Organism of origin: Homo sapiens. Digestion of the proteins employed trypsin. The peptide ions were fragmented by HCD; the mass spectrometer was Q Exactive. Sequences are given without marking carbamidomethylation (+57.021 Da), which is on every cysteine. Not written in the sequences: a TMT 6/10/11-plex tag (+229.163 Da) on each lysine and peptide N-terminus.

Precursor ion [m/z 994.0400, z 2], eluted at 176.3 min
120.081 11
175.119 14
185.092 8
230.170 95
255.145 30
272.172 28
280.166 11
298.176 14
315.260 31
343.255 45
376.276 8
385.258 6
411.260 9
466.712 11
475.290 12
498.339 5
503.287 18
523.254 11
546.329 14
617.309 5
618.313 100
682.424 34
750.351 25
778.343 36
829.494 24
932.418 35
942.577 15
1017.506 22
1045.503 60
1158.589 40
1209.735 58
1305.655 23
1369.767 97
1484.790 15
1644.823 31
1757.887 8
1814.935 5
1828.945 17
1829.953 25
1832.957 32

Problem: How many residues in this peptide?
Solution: A total of 15 residues.

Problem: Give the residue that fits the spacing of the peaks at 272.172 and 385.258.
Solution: With a residue mass of 113.084, leucine or isoleucine (L/I) matches the gap of 113.086.

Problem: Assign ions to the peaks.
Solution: 618.313 = b(3); 1369.767 = y(12); 230.170 = tag ion; 1045.503 = b(7); 1209.735 = y(11); 343.255 = b(1); 1158.589 = b(8); 778.343 = b(4); 932.418 = b(6); 682.424 = y(6); 1644.823 = y(14); 315.260 = a(1); 255.145 = y(2)-NH3; 272.172 = y(2); 750.351 = a(4); 829.494 = y(7); 1305.655 = b(9); 1017.506 = a(7); 503.287 = b(2); 942.577 = y(8); 1484.790 = y(13); 175.119 = y(1); 298.176 = internal PSL; 475.290 = a(2); 120.081 = F immonium; 280.166 = internal PSL-H2O; 411.260 = internal PSLL; 185.092 = internal PS; 385.258 = y(3); 498.339 = y(4)

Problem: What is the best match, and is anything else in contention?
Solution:
  LCDCPGLIFPSLLPR, probability 99%

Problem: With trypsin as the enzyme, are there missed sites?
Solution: Zero missed sites.